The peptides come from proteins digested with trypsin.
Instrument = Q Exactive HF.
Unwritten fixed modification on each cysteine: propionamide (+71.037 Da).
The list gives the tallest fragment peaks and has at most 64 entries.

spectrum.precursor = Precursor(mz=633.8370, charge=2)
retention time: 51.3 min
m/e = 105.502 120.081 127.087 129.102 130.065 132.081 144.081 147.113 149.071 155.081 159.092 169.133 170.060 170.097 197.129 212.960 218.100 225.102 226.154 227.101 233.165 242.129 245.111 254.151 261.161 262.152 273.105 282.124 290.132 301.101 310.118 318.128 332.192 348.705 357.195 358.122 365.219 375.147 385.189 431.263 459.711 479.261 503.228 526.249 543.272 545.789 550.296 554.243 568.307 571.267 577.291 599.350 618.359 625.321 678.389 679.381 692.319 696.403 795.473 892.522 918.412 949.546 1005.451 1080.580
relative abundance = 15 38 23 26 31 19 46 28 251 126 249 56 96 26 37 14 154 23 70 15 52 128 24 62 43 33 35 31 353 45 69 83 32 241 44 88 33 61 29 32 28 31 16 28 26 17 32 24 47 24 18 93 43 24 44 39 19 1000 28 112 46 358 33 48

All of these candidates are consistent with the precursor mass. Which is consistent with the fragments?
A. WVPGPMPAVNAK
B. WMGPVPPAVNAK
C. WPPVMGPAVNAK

B
Matching b and y ions: 5 for A, 13 for B and 5 for C.

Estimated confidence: 99%
Peak identities: 147.113 [y1 +K], 332.192 [y3 +NA], 431.263 [y4 +V], 599.350 [y6 +PA], 696.403 [y7 +P], 348.705 [y7²⁺], 795.473 [y8 +V], 892.522 [y9 +P], 949.546 [y10 +G], 1080.580 [y11 +M], 318.128 [b2 +WM], 375.147 [b3 +G], 571.267 [b5 +PV], 129.102 [y1-H2O], 679.381 [y7-NH3], 290.132 [a2], 543.272 [a5], 625.321 [precursor-NH3²⁺], 127.087 [int GP-CO], 155.081 [int GP], 169.133 [int PV-CO], 197.129 [int PV], 254.151 [int GPV], 365.219 [int VPPA], 385.189 [int MGPV], 479.261 [int PPAVN], 550.296 [int PPAVNA], 159.092 [immonium W]
Likely interfering peptide: IFSPEDISDSR (2+), giving 261.161 [b2], 262.152 [y2], 577.291 [y5], 692.319 [y6], 918.412 [y8], 1005.451 [y9]